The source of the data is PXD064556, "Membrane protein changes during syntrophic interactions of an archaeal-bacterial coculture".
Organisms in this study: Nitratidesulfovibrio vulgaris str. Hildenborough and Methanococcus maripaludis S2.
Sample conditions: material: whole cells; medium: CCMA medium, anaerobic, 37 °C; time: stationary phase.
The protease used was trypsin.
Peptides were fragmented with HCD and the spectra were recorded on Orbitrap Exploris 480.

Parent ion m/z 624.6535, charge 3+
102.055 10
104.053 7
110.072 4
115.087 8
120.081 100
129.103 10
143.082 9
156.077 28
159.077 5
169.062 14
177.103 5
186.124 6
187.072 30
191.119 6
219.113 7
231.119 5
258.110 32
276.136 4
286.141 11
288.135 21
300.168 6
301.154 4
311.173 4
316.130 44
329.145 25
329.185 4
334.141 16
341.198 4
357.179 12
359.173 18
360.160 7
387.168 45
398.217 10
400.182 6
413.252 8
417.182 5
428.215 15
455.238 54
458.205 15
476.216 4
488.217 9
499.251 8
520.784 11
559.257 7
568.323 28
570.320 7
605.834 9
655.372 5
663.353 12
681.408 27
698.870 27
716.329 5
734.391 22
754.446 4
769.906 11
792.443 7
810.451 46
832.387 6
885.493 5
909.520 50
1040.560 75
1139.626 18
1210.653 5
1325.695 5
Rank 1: EGFAAADAVMVELLGGGKH (prob. 99%)
Chemical formula: C82H130N22O26S
Theoretical neutral mass: 1870.9247 Da
Error: +7.4 ppm
Bonds covered: 16 of 18
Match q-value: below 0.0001
Protein match: UPF0597 protein DVU_0440 (DVU_0440, Q72EX8)
Species: Nitratidesulfovibrio vulgaris
Fragment annotation: 120.081 Imm-F, 1040.560 y10, 455.238 y5, 909.520 y9, 810.451 y8, 387.168 b4-H2O, 316.130 b3-H2O, 258.110 internal AAD, 187.072 b2, 568.323 y6, 156.077 y1, 698.870 y14++, 681.408 y7, 329.145 internal AAAD, 734.391 y15++, 1139.626 y11, 334.141 b3, 458.205 b5-H2O, 169.062 b2-H2O, 663.353 y13++, 357.179 internal ADAV, 286.141 internal DAV, 769.906 y16++, 520.784 y10++, 398.217 y4, 102.055 a1, 143.082 internal AA, 605.834 y12++, 115.087 internal AA-CO, 219.113 internal FA, 360.160 internal MVE, 570.320 y11++, 104.053 Imm-M, 792.443 y8-H2O, 186.124 internal GK, 191.119 internal FA-CO, 300.168 internal GGGK, 832.387 b9, 417.182 internal DAVM, 1325.695 y13, 159.077 a2, 231.119 internal VM, 341.198 y3, 276.136 internal GFA, 110.072 Imm-H, 476.216 b5